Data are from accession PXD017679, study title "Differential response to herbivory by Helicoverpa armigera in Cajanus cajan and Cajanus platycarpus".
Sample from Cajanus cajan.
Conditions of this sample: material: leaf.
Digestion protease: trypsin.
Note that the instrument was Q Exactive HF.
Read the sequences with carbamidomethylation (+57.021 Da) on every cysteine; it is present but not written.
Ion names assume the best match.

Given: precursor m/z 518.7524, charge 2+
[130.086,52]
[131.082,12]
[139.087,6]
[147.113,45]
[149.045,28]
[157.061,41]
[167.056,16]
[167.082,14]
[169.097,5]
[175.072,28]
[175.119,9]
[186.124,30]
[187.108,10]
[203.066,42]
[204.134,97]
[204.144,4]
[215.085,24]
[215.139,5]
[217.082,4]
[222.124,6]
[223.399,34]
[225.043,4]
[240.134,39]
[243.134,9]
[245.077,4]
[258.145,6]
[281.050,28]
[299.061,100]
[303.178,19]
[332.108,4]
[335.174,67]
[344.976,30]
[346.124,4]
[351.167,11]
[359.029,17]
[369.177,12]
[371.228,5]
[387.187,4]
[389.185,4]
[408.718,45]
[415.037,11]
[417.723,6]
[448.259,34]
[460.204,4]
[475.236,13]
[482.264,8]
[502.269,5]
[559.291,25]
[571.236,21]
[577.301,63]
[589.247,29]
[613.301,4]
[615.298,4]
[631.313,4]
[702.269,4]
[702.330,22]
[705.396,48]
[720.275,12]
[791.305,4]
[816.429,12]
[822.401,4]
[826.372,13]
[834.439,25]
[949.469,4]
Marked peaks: [(130.086, "y1-NH3"), (147.113, "y1"), (175.072, "a2"), (186.124, "y2-H2O"), (187.108, "y2-NH3"), (203.066, "b2"), (204.134, "y2"), (215.139, "int(EL-CO)"), (217.082, "int(DE-CO)"), (240.134, "int(EK-H2O)"), (243.134, "int(EL)"), (245.077, "int(DE)"), (258.145, "int(EK)"), (332.108, "b3"), (335.174, "y3"), (369.177, "int(EKE-H2O)"), (371.228, "int(KEL)"), (387.187, "int(EKE)"), (408.718, "y7-H2O²⁺"), (417.723, "y7²⁺"), (448.259, "y4"), (460.204, "b4"), (475.236, "y8²⁺"), (502.269, "int(KELM)"), (559.291, "y5-H2O"), (571.236, "b5-H2O"), (577.301, "y5"), (589.247, "b5"), (702.330, "b6"), (705.396, "y6"), (816.429, "y7-H2O"), (834.439, "y7"), (949.469, "y8")]
Candidate: SDEKELMGK (0.99)
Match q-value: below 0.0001
Residues whose order the peaks leave open: none